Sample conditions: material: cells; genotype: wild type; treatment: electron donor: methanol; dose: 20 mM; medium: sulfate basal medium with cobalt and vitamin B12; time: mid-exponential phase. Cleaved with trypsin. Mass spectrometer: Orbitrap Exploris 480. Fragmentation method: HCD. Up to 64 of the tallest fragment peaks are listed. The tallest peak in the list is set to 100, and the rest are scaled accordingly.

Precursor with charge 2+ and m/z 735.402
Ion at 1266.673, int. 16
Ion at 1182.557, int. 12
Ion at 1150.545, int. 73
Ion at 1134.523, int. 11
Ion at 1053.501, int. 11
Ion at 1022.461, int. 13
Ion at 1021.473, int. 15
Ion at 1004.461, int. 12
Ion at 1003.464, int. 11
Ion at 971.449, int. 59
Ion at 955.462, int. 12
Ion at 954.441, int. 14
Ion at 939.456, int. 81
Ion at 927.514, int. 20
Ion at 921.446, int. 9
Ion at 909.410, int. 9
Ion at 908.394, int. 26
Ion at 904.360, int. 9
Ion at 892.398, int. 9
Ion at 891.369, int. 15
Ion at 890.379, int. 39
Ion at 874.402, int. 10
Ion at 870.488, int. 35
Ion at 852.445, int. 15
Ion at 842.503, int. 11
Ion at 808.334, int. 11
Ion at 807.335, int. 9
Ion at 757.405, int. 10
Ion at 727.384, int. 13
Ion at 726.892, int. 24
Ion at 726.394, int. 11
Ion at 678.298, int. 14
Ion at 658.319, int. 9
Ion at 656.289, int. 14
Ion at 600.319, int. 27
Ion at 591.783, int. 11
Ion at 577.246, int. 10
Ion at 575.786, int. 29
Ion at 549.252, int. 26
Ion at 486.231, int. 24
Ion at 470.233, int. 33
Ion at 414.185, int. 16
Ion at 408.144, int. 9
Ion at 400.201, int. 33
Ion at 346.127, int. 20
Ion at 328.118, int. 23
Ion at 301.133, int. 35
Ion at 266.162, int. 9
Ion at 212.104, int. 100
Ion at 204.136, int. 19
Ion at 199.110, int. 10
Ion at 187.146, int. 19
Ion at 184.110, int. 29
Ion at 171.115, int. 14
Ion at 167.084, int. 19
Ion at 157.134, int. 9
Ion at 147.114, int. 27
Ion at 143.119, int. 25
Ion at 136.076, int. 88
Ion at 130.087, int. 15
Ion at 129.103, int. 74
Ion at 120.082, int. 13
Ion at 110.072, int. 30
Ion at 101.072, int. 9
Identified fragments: y1 +K = 147.114; y2 +G = 204.136; y7 = 600.319; b7 = 757.405; b8 +I = 870.488; b9 +G = 927.514; b13 = 1266.673; y1-H2O = 129.103; y1-NH3 = 130.087; a8 = 842.503; precursor-H2O++ = 726.394; precursor-NH3++ = 726.892
ID: RGEIMGLIGPNGAGK (confidence 0.90)
Formula: C62H108N20O19S; Explained intensity: 20%; Cleavages seen: 5 of 14; Protein match: High-affinity branched-chain amino acid ABC transporter ATP-binding protein LivG (livG, A0A4P6HQF4)